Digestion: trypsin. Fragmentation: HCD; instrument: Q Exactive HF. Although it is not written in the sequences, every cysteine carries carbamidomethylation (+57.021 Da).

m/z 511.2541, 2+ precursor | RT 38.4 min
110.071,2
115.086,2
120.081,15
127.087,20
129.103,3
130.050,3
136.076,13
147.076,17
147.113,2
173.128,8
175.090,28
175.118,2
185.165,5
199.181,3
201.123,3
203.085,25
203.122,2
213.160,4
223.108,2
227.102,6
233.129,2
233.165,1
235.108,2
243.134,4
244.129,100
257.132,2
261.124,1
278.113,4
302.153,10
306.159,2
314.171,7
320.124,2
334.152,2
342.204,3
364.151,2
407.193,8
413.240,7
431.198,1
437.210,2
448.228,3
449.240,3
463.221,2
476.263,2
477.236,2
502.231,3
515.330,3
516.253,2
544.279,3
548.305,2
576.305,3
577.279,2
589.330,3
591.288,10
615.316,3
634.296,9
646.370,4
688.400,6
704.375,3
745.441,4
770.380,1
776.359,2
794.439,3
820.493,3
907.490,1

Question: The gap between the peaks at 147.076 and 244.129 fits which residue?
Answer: Subtraction gives 97.053, which matches the residue mass of proline (P) (97.053).

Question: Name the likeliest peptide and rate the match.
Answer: AMVIEAYPQ
Chance of being right: 99%

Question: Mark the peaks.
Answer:
- 147.076: y1
- 244.129: y2
- 407.193: y3
- 203.085: b2
- 302.153: b3
- 544.279: b5
- 615.316: b6
- 130.050: y1-NH3
- 227.102: y2-NH3
- 175.090: a2
- 185.165: VI-CO internal
- 213.160: VI internal
- 233.129: YP-CO internal
- 235.108: AY internal
- 243.134: IE internal
- 261.124: YP internal
- 314.171: IEA internal
- 342.204: VIE internal
- 364.151: EAY internal
- 413.240: VIEA internal
- 477.236: IEAY internal
- 136.076: imm. Y

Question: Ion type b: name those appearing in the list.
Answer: b2, b3, b5 and b6.

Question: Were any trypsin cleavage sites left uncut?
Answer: There are none.